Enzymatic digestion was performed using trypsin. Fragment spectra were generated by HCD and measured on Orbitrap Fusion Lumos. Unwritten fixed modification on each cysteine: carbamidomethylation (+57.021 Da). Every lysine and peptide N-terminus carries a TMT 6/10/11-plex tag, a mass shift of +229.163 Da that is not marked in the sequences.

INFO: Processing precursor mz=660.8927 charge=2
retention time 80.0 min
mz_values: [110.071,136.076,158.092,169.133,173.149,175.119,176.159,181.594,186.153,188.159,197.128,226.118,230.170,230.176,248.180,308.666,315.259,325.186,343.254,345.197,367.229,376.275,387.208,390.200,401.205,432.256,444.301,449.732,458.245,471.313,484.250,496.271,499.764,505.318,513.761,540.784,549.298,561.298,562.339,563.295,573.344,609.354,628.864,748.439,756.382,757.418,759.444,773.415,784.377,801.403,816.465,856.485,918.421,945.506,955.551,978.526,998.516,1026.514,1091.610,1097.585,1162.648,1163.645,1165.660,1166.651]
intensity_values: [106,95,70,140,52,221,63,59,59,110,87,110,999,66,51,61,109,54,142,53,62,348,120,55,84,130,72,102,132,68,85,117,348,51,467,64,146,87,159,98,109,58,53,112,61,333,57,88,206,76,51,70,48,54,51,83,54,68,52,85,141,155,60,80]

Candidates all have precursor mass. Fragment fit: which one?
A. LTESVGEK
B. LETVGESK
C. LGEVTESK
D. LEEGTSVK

The answer is A, LTESVGEK. Match counts for b and y ions: 11 for A, 7 for B, 4 for C and 4 for D.

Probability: 99%
Marked peaks:
y1	376.275
y2	505.318
y3	562.339
y5	748.439
y7	978.526
b1	343.254
b2	444.301
b3	573.344
b5	759.444
b6	816.465
b7	945.506
a1	315.259
tag ion	230.170
Apparently also in the isolation window: DRDGQPQVVPVEGSLR [z=3] - y1 175.119, y4 432.256, y5 561.298, y7 757.418, b5 801.403, y8 856.485, y9 955.551, b7 1026.514